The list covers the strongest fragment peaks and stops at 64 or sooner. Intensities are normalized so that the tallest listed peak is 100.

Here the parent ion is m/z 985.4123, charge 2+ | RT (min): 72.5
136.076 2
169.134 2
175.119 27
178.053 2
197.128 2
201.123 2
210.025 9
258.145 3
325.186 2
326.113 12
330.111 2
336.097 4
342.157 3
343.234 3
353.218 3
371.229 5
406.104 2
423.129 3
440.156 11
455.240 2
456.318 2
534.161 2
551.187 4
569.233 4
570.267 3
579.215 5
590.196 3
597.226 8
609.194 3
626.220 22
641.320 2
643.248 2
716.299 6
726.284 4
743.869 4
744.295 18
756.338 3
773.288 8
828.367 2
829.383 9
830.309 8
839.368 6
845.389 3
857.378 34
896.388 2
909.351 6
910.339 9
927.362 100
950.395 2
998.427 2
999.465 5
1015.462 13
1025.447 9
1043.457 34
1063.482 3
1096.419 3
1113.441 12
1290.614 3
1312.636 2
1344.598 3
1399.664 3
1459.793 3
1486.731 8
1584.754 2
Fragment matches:
175.119	y1
326.113	y2
440.156	y3
626.220	y5
773.288	y6
830.309	y7
927.362	y8
1113.441	y9
597.226	b6
744.295	b7
857.378	b8
1043.457	b9
1344.598	b12
423.129	y3-NH3
551.187	y4-H2O
609.194	y5-NH3
909.351	y8-H2O
910.339	y8-NH3
1096.419	y9-NH3
579.215	b6-H2O
726.284	b7-H2O
839.368	b8-H2O
1025.447	b9-H2O
569.233	a6
716.299	a7
829.383	a8
1015.462	a9
342.157	internal-GHF
455.240	internal-GHFL
First choice: TGEDGHFLWPGFGENC[Trioxidation]R [probable, 90%]
Modifications: trioxidation on C16
Calculated monoisotopic mass: 1968.8061 Da
Intensity explained: 79%
Bond coverage: 10 of 16
Order taken from the database: T1-H6, G13-E14

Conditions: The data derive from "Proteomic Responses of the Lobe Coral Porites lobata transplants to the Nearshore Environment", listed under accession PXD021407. The sample material stems from Porites lobata. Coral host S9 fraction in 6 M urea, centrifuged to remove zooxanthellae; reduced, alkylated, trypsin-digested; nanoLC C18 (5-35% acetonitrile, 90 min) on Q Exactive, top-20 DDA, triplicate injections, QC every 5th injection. Conditions of this sample: material: coral fragment; extract: host S9 post-mitochondrial protein fraction, tryptic digest. The proteins were cleaved with trypsin. The mass spectrometer used was Q Exactive, with HCD as the fragmentation method.